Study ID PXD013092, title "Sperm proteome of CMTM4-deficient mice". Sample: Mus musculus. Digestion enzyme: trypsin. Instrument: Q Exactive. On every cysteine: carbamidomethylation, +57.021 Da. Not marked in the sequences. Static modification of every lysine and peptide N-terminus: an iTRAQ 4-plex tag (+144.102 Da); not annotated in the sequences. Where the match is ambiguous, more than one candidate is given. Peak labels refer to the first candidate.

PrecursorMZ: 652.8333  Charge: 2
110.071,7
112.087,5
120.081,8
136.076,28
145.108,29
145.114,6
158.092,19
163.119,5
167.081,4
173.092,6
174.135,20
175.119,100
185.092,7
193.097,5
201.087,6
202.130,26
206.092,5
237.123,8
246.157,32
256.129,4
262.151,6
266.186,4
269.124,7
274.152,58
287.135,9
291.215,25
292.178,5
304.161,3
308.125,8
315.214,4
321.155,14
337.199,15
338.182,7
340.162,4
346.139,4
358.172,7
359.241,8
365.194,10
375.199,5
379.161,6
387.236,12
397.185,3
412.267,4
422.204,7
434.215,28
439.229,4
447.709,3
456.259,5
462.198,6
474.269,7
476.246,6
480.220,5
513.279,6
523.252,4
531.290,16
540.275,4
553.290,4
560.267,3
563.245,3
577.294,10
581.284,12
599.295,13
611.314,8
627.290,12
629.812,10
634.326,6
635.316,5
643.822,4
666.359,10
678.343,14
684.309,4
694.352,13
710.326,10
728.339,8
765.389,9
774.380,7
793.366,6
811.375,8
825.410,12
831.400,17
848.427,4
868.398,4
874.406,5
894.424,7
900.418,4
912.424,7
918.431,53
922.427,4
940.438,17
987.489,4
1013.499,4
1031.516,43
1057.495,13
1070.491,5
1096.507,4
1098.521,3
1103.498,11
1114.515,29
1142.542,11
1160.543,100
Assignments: 175.119 y(1), 338.182 y(2), 439.229 y(3), 540.275 y(4), 611.314 y(5), 774.380 y(6), 831.400 y(7), 918.431 y(8), 1031.516 y(9), 274.152 b(1), 387.236 b(2), 474.269 b(3), 531.290 b(4), 694.352 b(5), 765.389 b(6), 158.092 y(1)-NH3, 321.155 y(2)-NH3, 422.204 y(3)-NH3, 523.252 y(4)-NH3, 900.418 y(8)-H2O, 1013.499 y(9)-H2O, 456.259 b(3)-H2O, 513.279 b(4)-H2O, 848.427 b(7)-H2O, 246.157 a(1), 359.241 a(2), 666.359 a(5), 643.822 parent-H2O(2+), 173.092 int. AT, 308.125 int. SGY, 379.161 int. SGYA, 112.087 imm R-NH3, 136.076 imm Y, 145.108 tag ion
Suggested sequence: EISGYATTYR
Assignment confidence: 99%
PTMs: only the fixed ones | Calculated monoisotopic mass: 1303.6530 Da | Bond coverage: 9 of 9 | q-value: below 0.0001 | Protein match: Beta-1,4 N-acetylgalactosaminyltransferase 1 (B4galnt1, Q09200) | Species: Mus musculus | Measured neutral mass: 1303.652 Da